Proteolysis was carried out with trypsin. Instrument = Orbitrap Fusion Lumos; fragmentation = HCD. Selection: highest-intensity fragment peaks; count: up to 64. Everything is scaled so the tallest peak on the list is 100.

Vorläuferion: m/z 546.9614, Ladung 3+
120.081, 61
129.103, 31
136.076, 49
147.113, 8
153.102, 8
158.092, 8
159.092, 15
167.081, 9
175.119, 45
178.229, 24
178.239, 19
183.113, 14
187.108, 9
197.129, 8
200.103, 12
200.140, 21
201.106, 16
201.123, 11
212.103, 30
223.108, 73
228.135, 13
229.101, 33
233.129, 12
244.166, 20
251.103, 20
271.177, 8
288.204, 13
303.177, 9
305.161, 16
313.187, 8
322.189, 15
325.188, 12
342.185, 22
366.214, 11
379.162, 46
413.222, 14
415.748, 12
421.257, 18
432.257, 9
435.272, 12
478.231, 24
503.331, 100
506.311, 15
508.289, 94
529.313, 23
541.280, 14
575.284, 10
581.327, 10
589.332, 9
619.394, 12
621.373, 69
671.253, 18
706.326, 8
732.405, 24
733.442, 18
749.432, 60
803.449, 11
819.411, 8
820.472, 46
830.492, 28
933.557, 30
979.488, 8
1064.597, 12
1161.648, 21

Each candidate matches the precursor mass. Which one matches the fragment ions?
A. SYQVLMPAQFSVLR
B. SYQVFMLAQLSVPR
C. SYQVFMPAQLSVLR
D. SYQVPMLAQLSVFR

D
Tally of matched b and y ions: 11 for A, 6 for B, 7 for C and 17 for D.

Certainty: 99%
Identified fragments: y4 at 508.289 | a2 at 223.108 | y5 at 621.373 | immonium F at 120.081 | y6 at 749.432 | immonium Y at 136.076 | y7 at 820.472 | b3 at 379.162 | y1 at 175.119 | PM internal at 229.101 | y8 at 933.557 | y6-NH3 at 732.405 | b4 at 478.231 | PML internal at 342.185 | QV-CO internal at 200.140 | y10 at 1161.648 | b2 at 251.103 | y3 at 421.257 | PM-CO internal at 201.106 | y2-NH3 at 305.161 | y2 at 322.189 | PMLA internal at 413.222 | PMLAQ internal at 541.280 | LS-H2O internal at 183.113 | QV internal at 228.135 | AQ internal at 200.103 | QVP internal at 325.188 | y9 at 1064.597 | LS internal at 201.123 | y7-NH3 at 803.449 | y6-H2O²⁺ at 366.214 | b5 at 575.284 | y10²⁺ at 581.327 | SV internal at 187.108 | b7 at 819.411 | b6 at 706.326 | LAQ internal at 313.187 | y1-NH3 at 158.092 | VP internal at 197.129